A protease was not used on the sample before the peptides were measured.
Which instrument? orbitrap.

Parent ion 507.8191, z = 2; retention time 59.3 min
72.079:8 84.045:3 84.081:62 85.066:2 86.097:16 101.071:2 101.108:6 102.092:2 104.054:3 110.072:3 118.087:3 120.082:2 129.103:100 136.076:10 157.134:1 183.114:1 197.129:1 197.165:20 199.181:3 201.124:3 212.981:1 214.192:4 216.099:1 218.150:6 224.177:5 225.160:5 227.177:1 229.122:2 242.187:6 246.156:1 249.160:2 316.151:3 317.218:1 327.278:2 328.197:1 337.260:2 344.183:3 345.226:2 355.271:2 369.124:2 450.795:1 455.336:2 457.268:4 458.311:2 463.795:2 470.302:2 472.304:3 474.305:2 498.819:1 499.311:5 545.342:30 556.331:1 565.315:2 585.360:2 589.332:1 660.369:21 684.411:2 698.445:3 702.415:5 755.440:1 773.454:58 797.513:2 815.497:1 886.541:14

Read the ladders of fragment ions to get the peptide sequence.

Precursor: m/z 507.8191; charge: 2+; neutral mass: 1013.624 Da.

The y ladder begins at 19.018 (water plus a proton) and is read from the C-terminus:
y2 246.156: +227.138 = a gap that could be A + R, or L/I + N, or Q + V
y3 345.226: +99.070 = V
y4 458.311: +113.085 = L/I
y5 545.342: +87.031 = S
y6 660.369: +115.027 = D
y7 773.454: +113.085 = L/I
y8 886.541: +113.087 = L/I
Step from the final y ion to the whole peptide (MH+): 128.09 = K

b ions in order from the N-terminus, measured from a proton (1.007):
b2 242.187: +241.180 = a gap that could be K + L/I
b3 355.271: +113.084 = L/I
b4 470.302: +115.031 = D

Reading, N- to C-terminus: KLLDSLV[227.138 Da] (unresolved stretches are given as masses). Each L may be isoleucine.

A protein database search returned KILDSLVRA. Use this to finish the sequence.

227.138 Da is RA, whose residues add up to 227.138.
Whole peptide: calculated 1013.623 Da, measured 1013.624.

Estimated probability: 99%
Peak labels: 84.08 K-NH3 immonium, 773.45 y7, 545.34 y5, 660.37 y6, 86.10 L/I immonium, 886.54 y8, 72.08 V immonium, 242.19 b2, 101.11 a1, 224.18 b2-H2O, 499.31 prec-NH3++, 225.16 b2-NH3, 214.19 a2, 316.15 LDS internal, 201.12 SL internal, 199.18 IL-CO internal, 355.27 b3, 458.31 y4, 337.26 b3-H2O, 327.28 a3, 345.23 y3, 470.30 b4, 328.20 y3-NH3, 498.82 prec-H2O++, 183.11 SL-H2O internal, 227.18 IL internal, 755.44 y7-H2O, 246.16 y2